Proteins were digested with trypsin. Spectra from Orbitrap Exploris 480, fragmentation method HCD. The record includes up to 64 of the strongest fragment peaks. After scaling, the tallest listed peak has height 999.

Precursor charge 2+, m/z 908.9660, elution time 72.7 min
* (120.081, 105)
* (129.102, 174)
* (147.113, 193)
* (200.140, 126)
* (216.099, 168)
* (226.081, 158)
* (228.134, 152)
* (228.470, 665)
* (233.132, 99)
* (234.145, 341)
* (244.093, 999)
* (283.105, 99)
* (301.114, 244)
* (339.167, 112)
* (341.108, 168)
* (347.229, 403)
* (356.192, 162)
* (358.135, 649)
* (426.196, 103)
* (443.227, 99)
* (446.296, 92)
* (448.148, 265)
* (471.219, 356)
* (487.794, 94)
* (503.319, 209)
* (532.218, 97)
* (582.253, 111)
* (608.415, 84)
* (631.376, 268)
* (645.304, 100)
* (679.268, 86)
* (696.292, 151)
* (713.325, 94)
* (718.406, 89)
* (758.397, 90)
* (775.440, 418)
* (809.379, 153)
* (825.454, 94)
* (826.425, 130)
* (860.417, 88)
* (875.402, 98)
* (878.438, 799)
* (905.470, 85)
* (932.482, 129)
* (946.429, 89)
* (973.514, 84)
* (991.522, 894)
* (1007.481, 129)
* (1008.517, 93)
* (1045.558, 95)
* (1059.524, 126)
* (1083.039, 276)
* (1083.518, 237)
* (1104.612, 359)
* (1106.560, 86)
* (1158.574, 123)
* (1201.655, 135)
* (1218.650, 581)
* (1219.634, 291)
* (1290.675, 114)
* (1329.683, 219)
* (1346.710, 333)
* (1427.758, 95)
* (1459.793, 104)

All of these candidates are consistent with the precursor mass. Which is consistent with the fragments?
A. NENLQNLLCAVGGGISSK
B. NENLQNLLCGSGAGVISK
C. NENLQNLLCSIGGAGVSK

Answer: B
Matches among the b and y ions: 13 for A, 17 for B and 13 for C.

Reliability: 99%
Labelled peaks: 129.102: y1-H2O+, 147.113: y1+, 200.140: internal NL-CO, 216.099: a2+, 226.081: b2-H2O+, 228.134: internal NL, 234.145: y2+, 244.093: b2+, 341.108: b3-NH3+, 347.229: y3+, 356.192: internal NLQ, 358.135: b3+, 443.227: a4+, 446.296: y4+, 471.219: b4+, 503.319: y5+, 582.253: b5-NH3+, 631.376: y7+, 696.292: b6-NH3+, 713.325: b6+, 718.406: y8+, 758.397: y9-NH3+, 809.379: b7-NH3+, 878.438: y10+, 973.514: y11-H2O+, 991.522: y11+, 1104.612: y12+, 1218.650: y13+, 1329.683: y14-NH3+, 1346.710: y14+, 1459.793: y15+
Another precursor seems to contribute: DGQM[+15.9949]LPGEDEPLHALVTANTMENVK (3+, m/z 909.10): 301.114: b3+, 448.148: b4+, 1007.481: y9+, 1219.634: y11+, 1290.675: y12+